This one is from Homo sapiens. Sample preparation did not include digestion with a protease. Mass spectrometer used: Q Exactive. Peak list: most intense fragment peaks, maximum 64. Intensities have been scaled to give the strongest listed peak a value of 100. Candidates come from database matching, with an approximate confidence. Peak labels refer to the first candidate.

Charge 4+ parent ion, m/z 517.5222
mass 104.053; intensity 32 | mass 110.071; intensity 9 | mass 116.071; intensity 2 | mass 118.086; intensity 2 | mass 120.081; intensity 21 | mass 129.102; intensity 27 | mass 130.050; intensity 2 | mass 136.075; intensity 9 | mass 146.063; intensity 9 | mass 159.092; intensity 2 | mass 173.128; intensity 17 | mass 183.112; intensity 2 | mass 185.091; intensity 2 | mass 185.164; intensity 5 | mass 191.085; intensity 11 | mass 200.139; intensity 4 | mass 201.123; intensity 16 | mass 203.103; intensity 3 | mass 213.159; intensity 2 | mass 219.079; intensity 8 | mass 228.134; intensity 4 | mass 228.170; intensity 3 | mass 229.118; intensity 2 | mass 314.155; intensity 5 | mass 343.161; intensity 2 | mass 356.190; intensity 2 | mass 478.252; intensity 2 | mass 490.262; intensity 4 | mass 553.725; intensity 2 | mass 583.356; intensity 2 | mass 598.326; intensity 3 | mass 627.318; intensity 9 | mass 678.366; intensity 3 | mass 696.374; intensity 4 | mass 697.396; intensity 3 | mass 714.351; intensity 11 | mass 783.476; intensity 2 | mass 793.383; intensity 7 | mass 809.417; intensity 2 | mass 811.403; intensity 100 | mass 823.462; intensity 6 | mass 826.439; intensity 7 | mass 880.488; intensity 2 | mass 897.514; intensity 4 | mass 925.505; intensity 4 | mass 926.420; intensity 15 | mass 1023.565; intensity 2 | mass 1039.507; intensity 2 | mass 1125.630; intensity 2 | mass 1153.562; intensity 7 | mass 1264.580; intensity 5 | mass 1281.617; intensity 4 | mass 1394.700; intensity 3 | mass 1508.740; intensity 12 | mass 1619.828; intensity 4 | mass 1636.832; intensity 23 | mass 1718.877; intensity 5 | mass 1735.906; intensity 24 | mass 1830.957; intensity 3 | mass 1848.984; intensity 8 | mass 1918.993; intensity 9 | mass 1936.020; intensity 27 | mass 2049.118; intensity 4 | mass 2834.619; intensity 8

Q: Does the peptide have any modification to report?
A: No.

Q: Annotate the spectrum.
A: y4 = 490.262 | y5 +H = 627.318 | y6 +S = 714.351 | y7 +P = 811.403 | y8 +D = 926.420 | y9 +L = 1039.507 | y10 +N = 1153.562 | y11 +Q = 1281.617 | y12 +L = 1394.700 | y13 +N = 1508.740 | y14 +K = 1636.832 | y15 +V = 1735.906 | y16 +I = 1848.984 | y17 +S = 1936.020 | b2 +MS = 219.079 | y11-NH3 = 1264.580 | y15-NH3 = 1718.877 | y17-NH3 = 1918.993 | b3-H2O = 314.155 | a2 = 191.085 | SI-CO internal = 173.128 | SI-H2O internal = 183.112 | PS internal = 185.091 | IV-CO internal = 185.164 | NL-CO internal = 200.139 | SI internal = 201.123 | IV internal = 213.159 | NL internal = 228.134 | VK internal = 228.170 | LD internal = 229.118 | NLD internal = 343.161 | NLQ internal = 356.190 | PSHR internal = 478.252 | PSHRIS internal = 678.366 | immonium M = 104.053 | immonium H = 110.071

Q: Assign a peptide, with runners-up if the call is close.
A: MSIVKNLQNLDPSHRISD (confidence 99%)